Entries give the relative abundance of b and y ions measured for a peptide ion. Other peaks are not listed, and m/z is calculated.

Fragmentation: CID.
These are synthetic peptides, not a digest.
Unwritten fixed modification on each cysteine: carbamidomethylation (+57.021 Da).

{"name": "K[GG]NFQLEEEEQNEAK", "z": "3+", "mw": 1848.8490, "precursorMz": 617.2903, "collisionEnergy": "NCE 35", "mz_values": [218.1499, 231.1214, 295.1506, 316.6612, 347.1925, 357.1881, 359.6719, 373.2032, 424.1932, 437.7245, 461.2354, 488.7145, 502.2458, 504.2565, 553.2358, 566.7671, 589.2940, 609.7779, 631.2884, 632.3151, 673.8071, 695.3177, 718.3366, 745.3992, 747.3414, 752.3392, 804.3629, 816.8605, 847.3792, 852.3790, 874.4418, 976.4218, 1003.4843, 1105.4644, 1132.5270], "intensity_values": [19, 4, 4, 4, 11, 9, 7, 22, 12, 50, 46, 36, 44, 20, 30, 100, 71, 5, 26, 37, 6, 43, 50, 54, 24, 19, 44, 63, 37, 89, 38, 27, 13, 8, 6], "assignment": ["y2+", "y4++", "y5++", "b4++", "y3+", "b2+", "y6++", "b5++", "y7++", "b6++", "y4+", "y8++", "b7++", "b3+", "y9++", "b8++", "y5+", "y10++", "b9++", "b4+", "y11++", "b10++", "y6+", "b5+", "y12++", "b11++", "y13++", "b12++", "y7+", "b13++", "b6+", "y8+", "b7+", "y9+", "b8+"]}

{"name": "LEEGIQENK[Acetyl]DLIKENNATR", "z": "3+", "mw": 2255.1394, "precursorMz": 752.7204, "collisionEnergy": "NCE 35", "mz_values": [243.1339, 372.1765, 416.7172, 429.1980, 473.2592, 529.8013, 542.2820, 575.2896, 587.3148, 670.3406, 672.3675, 704.3322, 729.3890, 793.9103, 799.3832, 832.4272, 841.4358, 857.9396, 914.4816, 942.9923, 945.5112, 1007.5136, 1058.5953, 1072.0349, 1198.5586, 1424.7268], "intensity_values": [7, 5, 7, 3, 2, 4, 8, 3, 4, 4, 39, 4, 26, 45, 2, 3, 3, 86, 14, 62, 1, 100, 1, 7, 2, 1], "assignment": ["b2+", "b3+", "y7++", "b4+", "y8++", "y9++", "b5+", "y5+", "y10++", "b6+", "y11++", "y6+", "y12++", "y13++", "b7+", "y7+", "b14++", "y14++", "y15++", "y16++", "y8+", "y17++", "y9+", "y18++", "b10+", "b12+"]}

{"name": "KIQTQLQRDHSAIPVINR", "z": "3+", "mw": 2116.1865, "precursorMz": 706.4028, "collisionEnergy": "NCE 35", "mz_values": [242.1863, 300.1792, 370.2449, 402.2459, 435.2638, 471.2926, 498.8011, 501.3144, 503.7932, 556.3146, 561.3067, 598.3671, 599.3511, 624.8440, 639.3573, 668.3600, 711.4512, 712.4352, 760.4206, 782.4883, 808.9470, 823.9579, 840.4938, 858.4812, 869.5203, 874.4818, 915.0233, 938.5110, 972.0447, 995.0530, 996.5949, 1006.5792, 1111.6218, 1121.6062, 1519.8340], "intensity_values": [3, 2, 2, 2, 1, 4, 2, 5, 13, 17, 7, 100, 37, 19, 17, 29, 6, 5, 75, 23, 3, 18, 5, 9, 31, 58, 7, 85, 10, 41, 16, 17, 10, 3, 1], "assignment": ["b2+", "b5++", "b3+", "y3+", "y8++", "b4+", "b8++", "y4+", "y9++", "b9++", "y10++", "y5+", "b5+", "b10++", "y11++", "b11++", "y6+", "b6+", "b13++", "y7+", "b14++", "y14++", "b7+", "b15++", "y8+", "y15++", "b16++", "y16++", "b17++", "y17++", "b8+", "y9+", "b9+", "y10+", "b13+"]}

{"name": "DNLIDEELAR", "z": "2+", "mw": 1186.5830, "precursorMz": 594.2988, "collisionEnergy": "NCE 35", "mz_values": [175.1190, 230.0771, 246.1561, 343.1612, 359.2401, 456.2453, 479.7638, 488.2827, 536.7853, 571.2722, 617.3253, 700.3148, 732.3522, 829.3574, 845.4363, 942.4415, 958.5204, 1013.4786], "intensity_values": [2, 24, 8, 41, 7, 28, 7, 8, 1, 6, 12, 3, 100, 3, 62, 6, 15, 6], "assignment": ["y1+", "b2+", "y2+", "b3+", "y3+", "b4+", "y8++", "y4+", "y9++", "b5+", "y5+", "b6+", "y6+", "b7+", "y7+", "b8+", "y8+", "b9+"]}

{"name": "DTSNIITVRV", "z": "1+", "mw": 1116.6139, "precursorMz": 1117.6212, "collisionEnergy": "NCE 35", "mz_values": [531.2409, 587.3875, 644.3250, 700.4716, 814.5145, 901.5466, 1000.5422, 1002.5942], "intensity_values": [6, 1, 2, 3, 2, 3, 13, 100], "assignment": ["b5+", "y5+", "b6+", "y6+", "y7+", "y8+", "b9+", "y9+"]}